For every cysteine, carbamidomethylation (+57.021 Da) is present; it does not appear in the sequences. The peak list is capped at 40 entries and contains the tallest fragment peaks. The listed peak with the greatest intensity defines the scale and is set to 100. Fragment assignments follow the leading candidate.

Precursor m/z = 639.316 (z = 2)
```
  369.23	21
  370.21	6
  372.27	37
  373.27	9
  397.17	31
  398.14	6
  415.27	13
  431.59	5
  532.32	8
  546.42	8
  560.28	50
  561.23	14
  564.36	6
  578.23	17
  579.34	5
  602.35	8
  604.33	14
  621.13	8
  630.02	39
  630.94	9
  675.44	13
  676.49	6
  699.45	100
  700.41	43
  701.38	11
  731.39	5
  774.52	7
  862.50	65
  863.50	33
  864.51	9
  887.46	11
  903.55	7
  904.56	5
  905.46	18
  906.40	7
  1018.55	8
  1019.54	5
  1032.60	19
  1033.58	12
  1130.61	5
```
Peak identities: y4 (372.27) | y6 (602.35) | y7 (699.45) | y8 (862.50) | y10 (1018.55) | b4 (415.27) | b5 (578.23) | b6 (675.44) | b8 (905.46) | b4-H2O (397.17) | b5-H2O (560.28) | b8-H2O (887.46) | prec-H2O++ (630.02) | y4 iso1 (373.27) | b4-H2O iso1 (398.14) | b5-H2O iso1 (561.23) | b5 iso1 (579.34) | b6 iso1 (676.49) | y7 iso1 (700.41) | y8 iso1 (863.50) | b8 iso1 (906.40) | y10 iso1 (1019.54)
Peptide call: EEGVYPMVPAGK isolated at M+1
Confidence: 0.90
Mods: none
Elemental formula: C57H89N13O18S
Calculated monoisotopic mass: 1275.6169 Da
Explained intensity: 76%
Neutral mass: 1276.617 Da (M+1 peak)
Order taken from the database: G3-V4, M7-V8, P9-K12

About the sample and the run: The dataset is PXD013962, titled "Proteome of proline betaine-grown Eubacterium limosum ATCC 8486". The biological material was derived from Eubacterium limosum. The proteins were cleaved with trypsin. Instrument of acquisition: Orbitrap Fusion. The fragment scans are low resolution (about ±0.5 m/z).